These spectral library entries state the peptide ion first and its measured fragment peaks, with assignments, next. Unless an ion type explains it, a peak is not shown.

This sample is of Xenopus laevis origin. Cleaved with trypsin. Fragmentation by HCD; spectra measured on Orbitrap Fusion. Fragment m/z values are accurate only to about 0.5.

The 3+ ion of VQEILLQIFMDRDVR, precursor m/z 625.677
mz:120.2 abundance:16 label:imm(F)
mz:175.1 abundance:22 label:y1
mz:211.1 abundance:15 label:b2-NH3
mz:228.2 abundance:29 label:b2
mz:274.1 abundance:100 label:y2
mz:357.2 abundance:15 label:b3
mz:545.3 abundance:10 label:y4
mz:586.9 abundance:35 label:y14-H2O³⁺
mz:590.2 abundance:8 label:y9²⁺
mz:647.0 abundance:22 label:y10²⁺
mz:703.4 abundance:32 label:y11²⁺
mz:760.2 abundance:39 label:y12²⁺
mz:816.3 abundance:8 label:y13-NH3²⁺
mz:824.7 abundance:87 label:y13²⁺
mz:888.8 abundance:15 label:y14²⁺
Posterior probability: 0.98